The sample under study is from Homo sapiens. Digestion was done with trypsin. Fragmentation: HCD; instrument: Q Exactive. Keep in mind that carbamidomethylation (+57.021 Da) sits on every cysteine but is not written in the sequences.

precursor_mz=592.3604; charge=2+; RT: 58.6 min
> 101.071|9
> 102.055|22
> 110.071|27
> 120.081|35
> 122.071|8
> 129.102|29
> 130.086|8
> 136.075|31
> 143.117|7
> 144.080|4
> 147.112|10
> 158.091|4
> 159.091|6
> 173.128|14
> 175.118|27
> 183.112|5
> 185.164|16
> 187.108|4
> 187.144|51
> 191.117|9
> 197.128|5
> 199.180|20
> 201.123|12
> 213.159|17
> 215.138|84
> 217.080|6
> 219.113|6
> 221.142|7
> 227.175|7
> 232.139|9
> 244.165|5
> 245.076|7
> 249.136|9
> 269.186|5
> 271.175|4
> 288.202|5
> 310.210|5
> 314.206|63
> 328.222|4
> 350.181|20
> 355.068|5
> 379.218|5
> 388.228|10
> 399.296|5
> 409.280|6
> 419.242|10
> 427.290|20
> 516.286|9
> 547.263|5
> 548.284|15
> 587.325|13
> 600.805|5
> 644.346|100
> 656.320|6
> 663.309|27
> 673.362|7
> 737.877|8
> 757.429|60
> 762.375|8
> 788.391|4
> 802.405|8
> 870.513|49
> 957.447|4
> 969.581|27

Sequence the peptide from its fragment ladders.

The 2+ precursor at m/z 592.3604 corresponds to a neutral mass of 1182.706 Da.

y series, C-terminal residue first, counted from water plus a proton (19.018):
y1 175.118: +156.100 = R
y2 232.139: +57.021 = G
y? 388.228: +156.089 = maybe R, or G + V; order not shown
y? 516.286: +128.058 = Q
y? 587.325: +71.039 = A
y? 644.346: +57.021 = G
y? 757.429: +113.083 = L/I
y? 870.513: +113.084 = L/I
y? 969.581: +99.068 = V
Remainder from the last y ion to MH+: 214.13 = maybe L/I + T; order not shown

b series (read from the N-terminus; start 1.007, a proton):
b2 215.138: +214.131 = maybe L/I + T; order not shown
b3 314.206: +99.068 = V
b4 427.290: +113.084 = L/I

Sequence with mass gaps: <gap 214.131>VLLGAQ<gap 156.089>GR. I and L are not distinguished.

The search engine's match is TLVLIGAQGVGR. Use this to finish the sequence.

214.131: TL, 214.132 by calculation
156.089: GV, 156.090 by calculation
Calculated mass 1182.708 Da; observed 1182.706 Da.

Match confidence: very strong
Interpreted peaks: 175.118 = y1+; 232.139 = y2+; 388.228 = y4+; 516.286 = y5+; 587.325 = y6+; 644.346 = y7+; 757.429 = y8+; 379.218 = y8++; 870.513 = y9+; 969.581 = y10+; 215.138 = b2+; 314.206 = b3+; 427.290 = b4+; 158.091 = y1-NH3+; 197.128 = b2-H2O+; 409.280 = b4-H2O+; 187.144 = a2+; 399.296 = a4+; 185.164 = LV-CO internal; 199.180 = LI-CO internal; 213.159 = LV internal; 227.175 = LI internal; 101.071 = imm Q